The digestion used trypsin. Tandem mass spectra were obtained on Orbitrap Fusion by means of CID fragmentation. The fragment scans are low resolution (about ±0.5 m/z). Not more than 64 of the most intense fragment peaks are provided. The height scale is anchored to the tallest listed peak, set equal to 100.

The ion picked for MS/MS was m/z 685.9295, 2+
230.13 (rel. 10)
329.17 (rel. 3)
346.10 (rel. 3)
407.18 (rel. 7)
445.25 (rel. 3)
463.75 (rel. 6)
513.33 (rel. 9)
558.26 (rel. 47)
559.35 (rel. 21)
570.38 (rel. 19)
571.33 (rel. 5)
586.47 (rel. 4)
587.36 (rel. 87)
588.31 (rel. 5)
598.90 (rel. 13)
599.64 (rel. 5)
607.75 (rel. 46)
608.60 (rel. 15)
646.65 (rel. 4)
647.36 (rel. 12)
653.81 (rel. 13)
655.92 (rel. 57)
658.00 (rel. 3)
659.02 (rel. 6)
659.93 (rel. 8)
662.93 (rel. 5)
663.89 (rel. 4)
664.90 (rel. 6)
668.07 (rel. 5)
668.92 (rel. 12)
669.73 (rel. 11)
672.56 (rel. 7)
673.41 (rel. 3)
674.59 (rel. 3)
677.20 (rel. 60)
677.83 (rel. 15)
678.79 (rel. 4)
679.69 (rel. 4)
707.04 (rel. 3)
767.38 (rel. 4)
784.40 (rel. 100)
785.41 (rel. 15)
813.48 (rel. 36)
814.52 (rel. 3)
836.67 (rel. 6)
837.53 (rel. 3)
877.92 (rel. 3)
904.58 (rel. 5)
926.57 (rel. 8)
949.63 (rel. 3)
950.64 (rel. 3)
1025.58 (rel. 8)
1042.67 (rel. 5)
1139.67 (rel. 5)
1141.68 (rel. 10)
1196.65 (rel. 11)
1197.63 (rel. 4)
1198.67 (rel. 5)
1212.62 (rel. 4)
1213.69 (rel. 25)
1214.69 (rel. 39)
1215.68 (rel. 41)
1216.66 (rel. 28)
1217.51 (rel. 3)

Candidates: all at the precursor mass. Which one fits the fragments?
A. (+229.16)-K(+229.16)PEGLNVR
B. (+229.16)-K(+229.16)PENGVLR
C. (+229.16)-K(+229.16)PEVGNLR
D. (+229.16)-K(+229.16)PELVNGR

The answer is D. Matched b and y ions per candidate: 6 for A, 6 for B, 7 for C and 14 for D.

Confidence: 0.99
Peaks accounted for:
y3-NH3	329.17
y3	346.10
y4	445.25
b5 2+	513.33
y5	558.26
b6 2+	570.38
b1	587.36
b1 iso1	588.31
b7 2+	598.90
parent-H2O 2+	677.20
parent-NH3 2+	677.83
y7-NH3	767.38
y7	784.40
b3	813.48
b3 iso1	814.52
b4	926.57
b5	1025.58
b6	1139.67
b7	1196.65
b7 iso1	1197.63